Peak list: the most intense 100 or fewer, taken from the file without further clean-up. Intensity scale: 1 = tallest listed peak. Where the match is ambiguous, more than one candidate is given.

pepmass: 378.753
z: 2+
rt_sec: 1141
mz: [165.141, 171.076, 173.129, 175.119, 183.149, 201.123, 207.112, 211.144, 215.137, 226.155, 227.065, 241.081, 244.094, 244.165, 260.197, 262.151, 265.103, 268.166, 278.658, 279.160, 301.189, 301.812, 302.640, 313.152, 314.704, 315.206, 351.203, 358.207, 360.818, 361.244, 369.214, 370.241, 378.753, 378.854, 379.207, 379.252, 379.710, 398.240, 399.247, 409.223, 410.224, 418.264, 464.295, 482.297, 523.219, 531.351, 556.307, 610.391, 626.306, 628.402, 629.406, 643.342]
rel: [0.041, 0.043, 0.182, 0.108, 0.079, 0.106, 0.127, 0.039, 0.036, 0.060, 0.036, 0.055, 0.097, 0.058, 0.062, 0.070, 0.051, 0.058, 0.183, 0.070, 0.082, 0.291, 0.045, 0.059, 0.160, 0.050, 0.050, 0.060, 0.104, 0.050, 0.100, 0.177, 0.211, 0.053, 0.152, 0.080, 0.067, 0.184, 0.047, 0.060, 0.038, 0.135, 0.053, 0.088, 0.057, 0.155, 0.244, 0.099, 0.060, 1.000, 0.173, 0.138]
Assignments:
260.197,y2+
361.244,y3+
418.264,y4+
531.351,y5+
628.402,y6+
314.704,y6++
226.155,b2+
610.391,b6+
201.123,y4-NH3++
370.241,parent-NH3++
378.753,parent++
183.149,PL-CO internal
211.144,PL internal
215.137,TL internal
268.166,PLG internal
369.214,PLGT internal
482.297,PLGTL internal
315.206,y6++ 13C
379.252,parent++ 13C
629.406,y6+ 13C
Likeliest peptide: KPLGTLK
Confidence in the match: high
Monoisotopic mass: 755.4905 Da
Bond coverage: 6 of 6
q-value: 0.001
Protein: tRNA-splicing ligase RtcB (rtcB, O66450)
Protein positions: 473-479
Precursor neutral mass: 755.491 Da
Termini: one end was not made by the enzyme
Residues the ladder does not order: none

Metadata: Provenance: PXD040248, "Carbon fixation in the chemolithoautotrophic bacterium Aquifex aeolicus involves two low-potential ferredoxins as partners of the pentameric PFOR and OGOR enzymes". The sample originates from Aquifex aeolicus. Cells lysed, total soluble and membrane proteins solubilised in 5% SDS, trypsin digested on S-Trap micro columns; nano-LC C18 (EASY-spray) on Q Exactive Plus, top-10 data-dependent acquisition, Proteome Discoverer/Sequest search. Experimental condition: strain: VF5; material: cells; medium: SME mineral medium with thiosulfate under H2/CO2; time: late exponential phase; extract: total protein extract (5% SDS), S-Trap digestion. Protease for the digest: trypsin. Ion dissociation was performed by HCD.